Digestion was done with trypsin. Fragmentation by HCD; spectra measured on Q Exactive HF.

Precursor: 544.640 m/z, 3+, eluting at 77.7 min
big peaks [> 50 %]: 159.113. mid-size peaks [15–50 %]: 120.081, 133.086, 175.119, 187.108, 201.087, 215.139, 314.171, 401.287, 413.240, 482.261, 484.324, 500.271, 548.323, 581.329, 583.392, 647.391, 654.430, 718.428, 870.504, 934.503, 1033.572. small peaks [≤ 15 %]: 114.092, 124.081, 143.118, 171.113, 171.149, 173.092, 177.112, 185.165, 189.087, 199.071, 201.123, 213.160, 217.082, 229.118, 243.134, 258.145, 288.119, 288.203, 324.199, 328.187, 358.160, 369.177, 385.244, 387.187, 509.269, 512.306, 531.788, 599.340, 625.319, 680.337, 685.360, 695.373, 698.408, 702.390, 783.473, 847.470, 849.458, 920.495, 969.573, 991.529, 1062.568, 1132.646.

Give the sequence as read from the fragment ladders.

The neutral mass calculated from the precursor m/z 544.640 and charge 3+ is 1630.898 Da.

We read the y series from the C-terminus, starting from water plus a proton (19.018):
y1 175.119: +156.101 = R
y2 288.203: +113.084 = L/I
y3 401.287: +113.084 = L/I
y4 548.323: +147.036 = M(+15.99)
y5 647.391: +99.068 = V
y6 718.428: +71.037 = A
y7 847.470: +129.042 = E
y8 934.503: +87.033 = S
y9 1033.572: +99.069 = V
y10 1132.646: +99.074 = V
From the last y ion to the whole peptide (MH+): 499.26 = residues not identified by this step

b series from the N-terminal end, starting value H+ (1.007):
b2 187.108: +186.101 = a gap that could be S + V
b3 258.145: +71.037 = A
b4 387.187: +129.042 = E
b5 500.271: +113.084 = L/I
b6 599.340: +99.069 = V
b7 698.408: +99.068 = V

These singly charged ions give only part of the sequence: [gap 186.101]AELVVSEAVM(+15.99)LLR. L = Leu or Ile.

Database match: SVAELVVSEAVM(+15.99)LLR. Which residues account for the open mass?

The gap of 186.101 is SV, calculated 186.100.
The whole peptide comes to 1630.896 Da, against 1630.898 measured.

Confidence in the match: 0.99
Fragment matches:
mz,ion
143.118,internal-VA-CO
159.113,a2
171.113,internal-VA
173.092,internal-AE-CO
175.119,y1
185.165,internal-LV-CO
187.108,b2
189.087,internal-SE-CO
199.071,internal-SE-H2O
201.087,internal-AE
213.160,internal-LV
215.139,internal-EL-CO
217.082,internal-SE
243.134,internal-EL
258.145,b3
288.119,internal-SEA
288.203,y2
314.171,internal-AEL
324.199,y5 2+
369.177,b4-H2O
387.187,b4
401.287,y3
413.240,internal-VAEL
482.261,b5-H2O
484.324,y4-CH4SO
500.271,b5
548.323,y4
581.329,b6-H2O
583.392,y5-CH4SO
599.340,b6
647.391,y5
654.430,y6-CH4SO
698.408,b7
718.428,y6
783.473,y7-CH4SO
847.470,y7
870.504,y8-CH4SO
934.503,y8
969.573,y9-CH4SO
1033.572,y9
1132.646,y10